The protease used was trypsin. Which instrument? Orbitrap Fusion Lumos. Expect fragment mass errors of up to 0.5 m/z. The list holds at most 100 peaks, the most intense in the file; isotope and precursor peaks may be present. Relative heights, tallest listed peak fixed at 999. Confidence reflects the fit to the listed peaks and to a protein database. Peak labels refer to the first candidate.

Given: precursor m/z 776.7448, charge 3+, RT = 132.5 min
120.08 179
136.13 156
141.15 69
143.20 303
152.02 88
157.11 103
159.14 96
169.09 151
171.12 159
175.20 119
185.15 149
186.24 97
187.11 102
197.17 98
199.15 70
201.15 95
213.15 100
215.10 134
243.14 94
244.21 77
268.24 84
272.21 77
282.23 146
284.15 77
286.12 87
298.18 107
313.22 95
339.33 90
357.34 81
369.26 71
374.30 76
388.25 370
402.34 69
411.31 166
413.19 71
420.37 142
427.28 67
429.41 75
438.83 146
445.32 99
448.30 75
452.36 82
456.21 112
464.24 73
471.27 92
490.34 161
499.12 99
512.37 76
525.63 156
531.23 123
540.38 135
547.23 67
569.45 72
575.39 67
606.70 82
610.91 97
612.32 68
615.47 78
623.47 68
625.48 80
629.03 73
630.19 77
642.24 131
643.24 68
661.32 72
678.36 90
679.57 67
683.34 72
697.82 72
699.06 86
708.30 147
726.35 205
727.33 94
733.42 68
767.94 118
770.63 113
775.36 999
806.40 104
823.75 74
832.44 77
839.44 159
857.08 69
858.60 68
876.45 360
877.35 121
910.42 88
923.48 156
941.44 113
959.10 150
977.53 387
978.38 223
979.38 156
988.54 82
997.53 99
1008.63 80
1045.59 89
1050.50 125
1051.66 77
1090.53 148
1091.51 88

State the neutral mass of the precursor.
2327.213 Da, found by subtracting 1.00728 from the m/z and multiplying the difference by 3.

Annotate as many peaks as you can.
175.20: y1, 402.34: y3, 531.23: y4, 678.36: y5, 388.25: y6++, 876.45: y7, 438.83: y7++, 977.53: y8, 1090.53: y9, 171.12: b2, 268.24: b3, 452.36: b5, 157.11: y1-H2O, 286.12: y2-NH3, 661.32: y5-NH3, 143.20: a2, 120.08: immonium F, 159.14: immonium W, 877.35: y7 iso1, 978.38: y8 iso1, 1091.51: y9 iso1

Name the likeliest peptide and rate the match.
1) GIPALEEWLASALTTPFEVQR (confident)

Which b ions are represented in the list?
b2, b3 and b5.

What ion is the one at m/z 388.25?
The peak at m/z 388.25 belongs to y6++, i.e. the last 6 residues (PFEVQR), charge 2+.